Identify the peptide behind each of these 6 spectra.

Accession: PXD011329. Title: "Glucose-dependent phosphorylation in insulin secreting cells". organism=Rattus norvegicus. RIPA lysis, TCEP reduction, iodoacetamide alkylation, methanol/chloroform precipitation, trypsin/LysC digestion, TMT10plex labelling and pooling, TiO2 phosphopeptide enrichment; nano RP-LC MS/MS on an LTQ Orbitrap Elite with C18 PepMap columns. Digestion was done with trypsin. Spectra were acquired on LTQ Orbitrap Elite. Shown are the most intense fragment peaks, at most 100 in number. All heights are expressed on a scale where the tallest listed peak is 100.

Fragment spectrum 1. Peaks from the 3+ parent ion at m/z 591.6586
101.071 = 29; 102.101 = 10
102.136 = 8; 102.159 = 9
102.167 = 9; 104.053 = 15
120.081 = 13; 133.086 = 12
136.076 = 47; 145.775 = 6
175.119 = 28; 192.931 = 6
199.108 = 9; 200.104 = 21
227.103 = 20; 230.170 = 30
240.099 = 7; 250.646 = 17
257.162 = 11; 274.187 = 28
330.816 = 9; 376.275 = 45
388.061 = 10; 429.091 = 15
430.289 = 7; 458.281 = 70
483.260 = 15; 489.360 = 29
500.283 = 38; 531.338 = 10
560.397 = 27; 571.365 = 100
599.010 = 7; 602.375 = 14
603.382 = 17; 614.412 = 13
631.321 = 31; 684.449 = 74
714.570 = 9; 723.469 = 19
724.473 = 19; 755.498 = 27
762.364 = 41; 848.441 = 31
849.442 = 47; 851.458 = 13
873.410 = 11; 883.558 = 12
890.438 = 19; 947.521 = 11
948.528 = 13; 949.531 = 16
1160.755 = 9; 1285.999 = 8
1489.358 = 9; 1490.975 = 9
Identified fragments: 101.07 (immonium Q), 104.05 (immonium M), 175.12 (y1), 199.11 (internal PE-CO), 200.10 (internal AQ), 227.10 (internal PE), 230.17 (cleaved tag), 250.65 (y4^2+), 257.16 (y2-NH3), 274.19 (y2), 430.29 (a2), 458.28 (b2), 483.26 (y4-NH3), 500.28 (y4), 571.37 (b3), 631.32 (y5), 684.45 (b4), 762.36 (y6)
Candidate: (+229.16)-LDLIAQQMMPEVR 0.99
Molecular formula: C74[13C]4H134N19[15N]O22S2; Intensity explained: 49%; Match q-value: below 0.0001

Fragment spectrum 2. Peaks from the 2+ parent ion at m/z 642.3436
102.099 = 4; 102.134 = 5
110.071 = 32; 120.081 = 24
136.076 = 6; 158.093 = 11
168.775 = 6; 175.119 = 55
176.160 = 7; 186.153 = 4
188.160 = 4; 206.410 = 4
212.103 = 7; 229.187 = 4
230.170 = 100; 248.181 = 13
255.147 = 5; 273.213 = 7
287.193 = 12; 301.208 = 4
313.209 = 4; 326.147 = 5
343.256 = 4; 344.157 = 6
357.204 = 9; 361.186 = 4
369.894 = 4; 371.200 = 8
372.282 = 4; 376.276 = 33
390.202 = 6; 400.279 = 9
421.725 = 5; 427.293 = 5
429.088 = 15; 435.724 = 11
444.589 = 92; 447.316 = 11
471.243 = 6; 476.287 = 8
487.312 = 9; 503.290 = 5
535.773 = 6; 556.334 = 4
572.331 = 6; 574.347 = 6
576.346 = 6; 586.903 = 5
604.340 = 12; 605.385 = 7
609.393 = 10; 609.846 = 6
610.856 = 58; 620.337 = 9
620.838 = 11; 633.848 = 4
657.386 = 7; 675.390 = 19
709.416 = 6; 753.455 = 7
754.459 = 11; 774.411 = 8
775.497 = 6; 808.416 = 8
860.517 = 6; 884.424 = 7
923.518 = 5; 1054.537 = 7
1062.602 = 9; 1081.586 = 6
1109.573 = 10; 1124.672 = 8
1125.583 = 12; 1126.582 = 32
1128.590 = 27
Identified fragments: 120.08 (immonium F), 158.09 (y1-NH3), 175.12 (y1), 230.17 (cleaved tag), 287.19 (b1), 344.16 (y3-NH3), 361.19 (y3), 372.28 (a2), 400.28 (b2), 487.31 (b3), 556.33 (b4-H2O), 574.35 (b4), 657.39 (b5-H2O), 675.39 (b5), 884.42 (y8), 923.52 (b7), 1081.59 (a9), 1109.57 (b9)
Candidate: (+229.16)-GLSSTFTGER 0.99
Molecular formula: C52[13C]4H91N14[15N]O19; Intensity explained: 32%; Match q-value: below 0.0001

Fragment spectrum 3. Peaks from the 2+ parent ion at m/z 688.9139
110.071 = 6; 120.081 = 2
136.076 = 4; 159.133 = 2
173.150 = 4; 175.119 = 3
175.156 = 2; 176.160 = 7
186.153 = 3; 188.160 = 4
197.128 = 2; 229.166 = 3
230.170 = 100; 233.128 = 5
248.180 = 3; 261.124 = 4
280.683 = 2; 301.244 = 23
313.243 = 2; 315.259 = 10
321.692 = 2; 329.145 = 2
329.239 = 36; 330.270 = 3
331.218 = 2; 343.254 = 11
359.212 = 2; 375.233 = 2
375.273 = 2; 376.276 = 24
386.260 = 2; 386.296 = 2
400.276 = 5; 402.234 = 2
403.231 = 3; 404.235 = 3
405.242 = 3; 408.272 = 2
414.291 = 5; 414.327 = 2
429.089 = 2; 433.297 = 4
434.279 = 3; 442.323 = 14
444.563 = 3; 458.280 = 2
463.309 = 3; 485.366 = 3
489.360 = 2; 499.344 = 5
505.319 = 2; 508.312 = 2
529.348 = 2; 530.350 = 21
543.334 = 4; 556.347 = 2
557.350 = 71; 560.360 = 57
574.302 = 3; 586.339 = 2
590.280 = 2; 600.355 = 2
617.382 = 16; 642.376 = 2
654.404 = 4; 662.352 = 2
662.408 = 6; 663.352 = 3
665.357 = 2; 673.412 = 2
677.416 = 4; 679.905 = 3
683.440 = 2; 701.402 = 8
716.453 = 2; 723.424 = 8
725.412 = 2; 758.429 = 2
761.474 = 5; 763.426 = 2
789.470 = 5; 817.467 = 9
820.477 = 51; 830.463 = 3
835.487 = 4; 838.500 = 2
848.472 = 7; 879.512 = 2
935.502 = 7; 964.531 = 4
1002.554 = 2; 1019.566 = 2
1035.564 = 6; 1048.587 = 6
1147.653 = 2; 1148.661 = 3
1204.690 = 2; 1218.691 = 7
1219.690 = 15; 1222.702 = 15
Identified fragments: 136.08 (immonium Y), 230.17 (cleaved tag), 233.13 (internal PY-CO), 261.12 (internal PY), 301.24 (a1), 329.24 (b1), 376.28 (y1), 414.33 (a2), 442.32 (b2), 463.31 (y2), 543.33 (y3-NH3), 557.35 (b3), 560.36 (y3), 654.40 (b4), 679.91 (parent-H2O^2+), 723.42 (y4), 789.47 (a5), 817.47 (b5), 820.48 (y5), 935.50 (y6), 1048.59 (y7)
Candidate: (+229.16)-VLDPYPSK(+229.16) 0.99
Molecular formula: C59[13C]8H107N11[15N]2O17; Intensity explained: 60%; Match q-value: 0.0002

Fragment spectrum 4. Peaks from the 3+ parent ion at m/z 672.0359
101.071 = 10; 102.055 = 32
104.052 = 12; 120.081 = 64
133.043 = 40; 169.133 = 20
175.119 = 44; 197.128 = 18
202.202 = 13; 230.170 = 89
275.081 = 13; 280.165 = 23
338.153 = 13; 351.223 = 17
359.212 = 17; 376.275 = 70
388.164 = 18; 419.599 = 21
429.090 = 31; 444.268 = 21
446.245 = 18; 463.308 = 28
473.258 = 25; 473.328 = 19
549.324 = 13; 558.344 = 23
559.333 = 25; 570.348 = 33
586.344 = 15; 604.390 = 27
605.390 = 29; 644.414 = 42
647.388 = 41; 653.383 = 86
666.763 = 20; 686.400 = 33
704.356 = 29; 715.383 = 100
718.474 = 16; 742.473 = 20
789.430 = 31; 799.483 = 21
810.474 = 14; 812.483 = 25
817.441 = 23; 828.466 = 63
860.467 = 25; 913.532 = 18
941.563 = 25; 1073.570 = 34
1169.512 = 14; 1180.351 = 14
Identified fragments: 101.07 (immonium Q), 102.06 (immonium E), 133.04 (immonium C(cam)), 175.12 (y1), 230.17 (cleaved tag), 359.21 (b1), 388.16 (internal IC(+57.02)N), 473.26 (b2), 558.34 (y5), 586.34 (b3), 686.40 (y6), 715.38 (b4), 799.48 (y7), 810.47 (b5-H2O), 828.47 (b5), 913.53 (y8), 941.56 (b6), 1073.57 (y9)
Candidate: (+229.16)-ENIEIIC(+57.02)NLQQAIAR 0.99
Molecular formula: C83[13C]4H149N24[15N]O27S; Intensity explained: 40%; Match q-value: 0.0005

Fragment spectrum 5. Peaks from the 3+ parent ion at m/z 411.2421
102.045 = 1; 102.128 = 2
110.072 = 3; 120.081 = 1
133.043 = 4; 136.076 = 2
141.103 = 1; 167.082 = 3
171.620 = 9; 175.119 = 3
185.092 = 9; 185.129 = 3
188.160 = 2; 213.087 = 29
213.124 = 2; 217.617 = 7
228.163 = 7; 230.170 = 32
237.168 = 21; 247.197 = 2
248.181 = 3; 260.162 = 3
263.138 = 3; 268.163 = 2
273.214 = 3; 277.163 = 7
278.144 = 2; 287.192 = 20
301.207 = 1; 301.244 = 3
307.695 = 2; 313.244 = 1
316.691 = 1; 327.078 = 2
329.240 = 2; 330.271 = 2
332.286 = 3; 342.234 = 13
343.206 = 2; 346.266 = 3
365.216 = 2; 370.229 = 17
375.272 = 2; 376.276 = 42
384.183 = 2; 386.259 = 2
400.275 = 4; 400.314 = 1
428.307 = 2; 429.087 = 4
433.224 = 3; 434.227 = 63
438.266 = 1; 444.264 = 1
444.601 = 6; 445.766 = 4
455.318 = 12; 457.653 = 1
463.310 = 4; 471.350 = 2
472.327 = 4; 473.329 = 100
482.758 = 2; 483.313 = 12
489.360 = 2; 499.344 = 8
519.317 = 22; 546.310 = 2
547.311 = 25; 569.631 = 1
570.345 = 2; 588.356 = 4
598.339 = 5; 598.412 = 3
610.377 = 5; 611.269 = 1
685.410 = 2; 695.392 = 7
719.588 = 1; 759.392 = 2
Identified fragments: 185.09 (internal PD-CO), 213.09 (internal PD), 230.17 (cleaved tag), 237.17 (y2^2+), 287.19 (b1), 343.21 (y4^2+), 370.23 (b2-CH4SO), 376.28 (y1), 434.23 (b2), 455.32 (y2-H2O), 473.33 (y2), 483.31 (b3-CH4SO), 519.32 (a3), 547.31 (b3), 570.35 (y3-H2O), 588.36 (y3), 685.41 (y4), 695.39 (b5-CH4SO), 759.39 (b5)
Candidate: (+229.16)-GM(+15.99)LPDPK(+229.16) 0.99
Molecular formula: C49[13C]8H96N10[15N]2O15S; Intensity explained: 70%; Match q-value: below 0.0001

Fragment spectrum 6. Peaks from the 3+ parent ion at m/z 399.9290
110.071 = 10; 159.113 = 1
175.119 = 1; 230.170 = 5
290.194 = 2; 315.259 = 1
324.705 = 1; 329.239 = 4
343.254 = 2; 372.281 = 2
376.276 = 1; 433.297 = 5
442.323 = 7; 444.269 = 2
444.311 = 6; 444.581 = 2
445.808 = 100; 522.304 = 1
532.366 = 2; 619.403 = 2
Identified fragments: 110.07 (immonium H), 230.17 (cleaved tag), 290.19 (b3^2+), 324.71 (b4-H2O^2+), 329.24 (b1), 376.28 (y1), 433.30 (y2), 442.32 (b2), 532.37 (y3), 619.40 (y4)
Candidate: (+229.16)-VIHSVGK(+229.16) 0.99
Molecular formula: C49[13C]8H98N12[15N]2O13; Intensity explained: 25%; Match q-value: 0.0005